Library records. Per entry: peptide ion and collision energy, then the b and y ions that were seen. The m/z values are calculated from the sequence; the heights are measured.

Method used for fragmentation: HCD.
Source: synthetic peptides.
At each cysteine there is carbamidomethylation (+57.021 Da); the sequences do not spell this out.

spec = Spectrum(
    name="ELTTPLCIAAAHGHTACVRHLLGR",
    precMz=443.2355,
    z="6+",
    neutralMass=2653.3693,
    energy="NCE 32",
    peakList=[
    (863.955,8,"y16++"),
    (828.437,4,"y15++"),
    (792.918,8,"y14++"),
    (757.399,19,"y13++"),
    (688.870,100,"y12++"),
    (668.340,5,"b13++"),
    (667.344,8,"y18+++"),
    (660.359,30,"y11++"),
    (614.001,13,"y17+++"),
    (595.367,7,"y5"),
    (591.830,37,"y10++"),
    (576.306,86,"y16+++"),
    (552.627,36,"y15+++"),
    (541.306,29,"y9++"),
    (528.948,28,"y14+++"),
    (505.787,17,"y8++"),
    (505.269,64,"y13+++"),
    (459.582,11,"y12+++"),
    (458.309,8,"y4"),
    (445.229,8,"b4"),
    (440.575,4,"y11+++"),
    (425.772,5,"y7++"),
    (394.889,4,"y10+++"),
    (345.224,6,"y3"),
    (344.182,3,"b3"),
    (243.134,7,"b2"),
    (232.140,3,"y2"),
    (175.119,11,"y1")
]
)

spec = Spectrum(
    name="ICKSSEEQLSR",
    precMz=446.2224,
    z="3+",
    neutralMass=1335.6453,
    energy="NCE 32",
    peakList=[
    (1063.538,2,"y9"),
    (962.425,2,"b8"),
    (935.443,100,"y8"),
    (848.411,33,"y7"),
    (834.366,5,"b7"),
    (761.379,13,"y6"),
    (705.324,5,"b6"),
    (632.336,37,"y5"),
    (612.288,62,"y10++"),
    (532.273,27,"y9++"),
    (503.294,56,"y4"),
    (489.249,1,"b4"),
    (481.716,1,"b8++"),
    (417.687,2,"b7++"),
    (402.217,2,"b3"),
    (375.235,70,"y3"),
    (353.165,2,"b6++"),
    (274.122,13,"b2"),
    (262.151,52,"y2"),
    (252.150,1,"y4++"),
    (245.128,8,"b4++"),
    (188.121,2,"y3++"),
    (175.119,23,"y1")
]
)

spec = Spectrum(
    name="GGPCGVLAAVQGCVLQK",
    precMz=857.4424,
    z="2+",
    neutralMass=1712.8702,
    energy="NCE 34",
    peakList=[
    (1502.782,9,"y14"),
    (1342.751,29,"y13"),
    (1285.730,15,"y12"),
    (1186.661,100,"y11"),
    (1073.577,99,"y10"),
    (1002.540,79,"y9"),
    (931.503,55,"y8"),
    (882.450,8,"b10"),
    (832.435,44,"y7"),
    (800.421,9,"y15++"),
    (783.382,17,"b9"),
    (712.345,20,"b8"),
    (704.376,80,"y6"),
    (647.354,20,"y5"),
    (641.308,21,"b7"),
    (528.224,57,"b6"),
    (487.324,22,"y4"),
    (429.155,49,"b5"),
    (388.255,39,"y3"),
    (372.134,28,"b4"),
    (275.171,19,"y2"),
    (212.103,20,"b3"),
    (147.113,11,"y1")
]
)

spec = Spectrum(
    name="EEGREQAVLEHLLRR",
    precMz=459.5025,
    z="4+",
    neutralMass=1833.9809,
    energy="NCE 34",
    peakList=[
    (1012.506,1,"b9"),
    (823.490,1,"y6"),
    (800.353,1,"b7"),
    (729.316,1,"b6"),
    (694.447,2,"y5"),
    (682.394,3,"y11++"),
    (617.873,2,"y10++"),
    (569.320,13,"y14+++"),
    (557.388,3,"y4"),
    (553.843,34,"y9++"),
    (526.306,44,"y13+++"),
    (518.325,50,"y8++"),
    (507.299,1,"y12+++"),
    (468.791,100,"y7++"),
    (444.304,4,"y3"),
    (412.251,27,"y10+++"),
    (412.248,27,"y6++"),
    (347.727,31,"y5++"),
    (345.886,2,"y8+++"),
    (331.220,1,"y2"),
    (312.863,3,"y7+++"),
    (279.198,1,"y4++"),
    (259.092,1,"b2"),
    (222.656,1,"y3++"),
    (175.119,19,"y1")
]
)

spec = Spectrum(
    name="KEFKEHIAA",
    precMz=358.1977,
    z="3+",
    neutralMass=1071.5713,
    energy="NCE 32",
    peakList=[
    (799.410,11,"b6"),
    (668.373,2,"y6"),
    (662.351,3,"b5"),
    (540.278,3,"y5"),
    (533.308,4,"b4"),
    (492.269,1,"b8++"),
    (472.745,1,"y8++"),
    (456.751,13,"b7++"),
    (411.235,3,"y4"),
    (408.224,2,"y7++"),
    (405.213,22,"b3"),
    (400.208,100,"b6++"),
    (334.690,1,"y6++"),
    (274.176,2,"y3"),
    (258.145,14,"b2"),
    (161.092,77,"y2")
]
)

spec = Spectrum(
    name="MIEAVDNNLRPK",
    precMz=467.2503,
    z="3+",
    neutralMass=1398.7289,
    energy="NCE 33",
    peakList=[
    (1155.612,5,"y10"),
    (1026.569,24,"y9"),
    (955.532,29,"y8"),
    (856.464,100,"y7"),
    (741.437,52,"y6"),
    (659.307,1,"b6"),
    (634.852,16,"y11++"),
    (627.394,28,"y5"),
    (578.309,44,"y10++"),
    (513.788,36,"y9++"),
    (513.351,28,"y4"),
    (478.270,33,"y8++"),
    (445.212,5,"b4"),
    (428.735,25,"y7++"),
    (400.267,35,"y3"),
    (374.174,9,"b3"),
    (371.222,18,"y6++"),
    (257.179,1,"y4++"),
    (245.132,35,"b2"),
    (244.166,49,"y2"),
    (147.113,6,"y1")
]
)

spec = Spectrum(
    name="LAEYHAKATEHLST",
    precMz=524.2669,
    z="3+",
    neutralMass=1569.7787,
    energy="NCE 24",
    peakList=[
    (1094.559,1,"y10"),
    (957.500,2,"y9"),
    (886.463,2,"y8"),
    (813.425,1,"b7"),
    (758.368,3,"y7"),
    (729.355,97,"y13++"),
    (726.367,8,"b13++"),
    (693.836,100,"y12++"),
    (687.331,2,"y6"),
    (685.330,11,"b6"),
    (682.852,21,"b12++"),
    (629.315,21,"y11++"),
    (626.309,31,"b11++"),
    (614.293,2,"b5"),
    (586.283,2,"y5"),
    (547.783,11,"y10++"),
    (493.259,1,"b9++"),
    (479.254,5,"y9++"),
    (477.234,1,"b4"),
    (457.241,4,"y4"),
    (443.735,2,"y8++"),
    (442.735,2,"b8++"),
    (407.216,3,"b7++"),
    (379.688,1,"y7++"),
    (343.169,1,"b6++"),
    (320.182,3,"y3"),
    (314.171,6,"b3"),
    (307.650,1,"b5++"),
    (207.098,15,"y2"),
    (185.128,47,"b2"),
    (120.066,7,"y1")
]
)

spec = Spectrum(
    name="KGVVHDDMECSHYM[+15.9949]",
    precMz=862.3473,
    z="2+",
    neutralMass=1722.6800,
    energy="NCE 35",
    peakList=[
    (1395.578,14,"b12"),
    (1340.434,28,"y10"),
    (1258.519,59,"b11"),
    (1203.375,28,"y9"),
    (1171.487,19,"b10"),
    (1088.348,30,"y8"),
    (1011.456,29,"b9"),
    (973.321,13,"y7"),
    (882.414,20,"b8"),
    (842.281,12,"y6"),
    (779.824,45,"b13++"),
    (751.373,33,"b7"),
    (720.255,13,"y11++"),
    (713.238,16,"y5"),
    (698.293,100,"b12++"),
    (670.721,49,"y10++"),
    (636.346,35,"b6"),
    (586.247,13,"b10++"),
    (553.208,21,"y4"),
    (521.319,62,"b5"),
    (466.175,53,"y3"),
    (384.261,95,"b4"),
    (329.117,94,"y2"),
    (285.192,77,"b3"),
    (186.124,18,"b2"),
    (166.053,80,"y1")
]
)

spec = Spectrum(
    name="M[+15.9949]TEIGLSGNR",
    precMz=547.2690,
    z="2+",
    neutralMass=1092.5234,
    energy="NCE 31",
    peakList=[
    (946.495,12,"y9"),
    (845.448,42,"y8"),
    (716.405,54,"y7"),
    (603.321,100,"y6"),
    (548.238,2,"b5"),
    (546.299,11,"y5"),
    (491.217,4,"b4"),
    (433.215,28,"y4"),
    (378.133,22,"b3"),
    (358.706,2,"y7++"),
    (346.183,7,"y3"),
    (289.162,1,"y2"),
    (249.090,46,"b2"),
    (175.119,3,"y1")
]
)

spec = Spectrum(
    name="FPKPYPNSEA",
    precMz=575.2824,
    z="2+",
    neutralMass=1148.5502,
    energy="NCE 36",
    peakList=[
    (1060.510,4,"b9"),
    (1002.489,13,"y9"),
    (931.467,29,"b8"),
    (905.436,21,"y8"),
    (844.435,31,"b7"),
    (777.341,14,"y7"),
    (730.392,7,"b6"),
    (633.340,100,"b5"),
    (530.759,3,"b9++"),
    (517.225,46,"y5"),
    (501.748,3,"y9++"),
    (470.276,11,"b4"),
    (466.237,9,"b8++"),
    (422.721,10,"b7++"),
    (373.223,35,"b3"),
    (365.700,10,"b6++"),
    (306.130,7,"y3"),
    (245.128,26,"b2"),
    (219.098,7,"y2")
]
)

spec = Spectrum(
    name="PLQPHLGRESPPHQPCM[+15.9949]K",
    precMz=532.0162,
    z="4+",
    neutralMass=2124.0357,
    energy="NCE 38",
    peakList=[
    (916.455,4,"b16++"),
    (913.402,7,"y7"),
    (893.927,7,"y15++"),
    (845.401,15,"y14++"),
    (776.872,10,"y13++"),
    (723.884,4,"b13++"),
    (720.330,4,"y12++"),
    (679.290,8,"y5"),
    (655.354,11,"b12++"),
    (611.306,4,"b16+++"),
    (606.828,10,"b11++"),
    (596.287,31,"y15+++"),
    (563.936,13,"y14+++"),
    (558.301,26,"b10++"),
    (551.232,100,"y4"),
    (525.611,3,"b14+++"),
    (505.731,3,"y8++"),
    (454.179,15,"y3"),
    (404.888,16,"b11+++"),
    (372.537,15,"b10+++"),
    (339.203,43,"b3"),
    (294.148,34,"y2"),
    (287.161,3,"b5++"),
    (276.119,2,"y4++"),
    (211.144,73,"b2"),
    (147.113,24,"y1")
]
)

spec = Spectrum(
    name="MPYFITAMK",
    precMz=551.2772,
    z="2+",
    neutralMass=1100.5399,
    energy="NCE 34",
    peakList=[
    (970.507,59,"y8"),
    (873.454,88,"y7"),
    (710.391,100,"y6"),
    (563.322,46,"y5"),
    (485.757,74,"y8++"),
    (450.238,46,"y4"),
    (392.164,19,"b3"),
    (349.190,23,"y3"),
    (278.153,21,"y2"),
    (229.101,9,"b2"),
    (147.113,48,"y1")
]
)

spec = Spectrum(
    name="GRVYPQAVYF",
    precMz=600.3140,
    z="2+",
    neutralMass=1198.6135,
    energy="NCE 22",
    peakList=[
    (1034.542,14,"b9"),
    (871.478,100,"b8"),
    (772.410,24,"b7"),
    (724.366,2,"y6"),
    (701.373,5,"b6"),
    (517.775,18,"b9++"),
    (476.262,6,"b4"),
    (436.243,30,"b8++"),
    (428.218,2,"y3"),
    (386.709,24,"b7++"),
    (351.190,4,"b6++"),
    (329.150,58,"y2"),
    (166.086,24,"y1")
]
)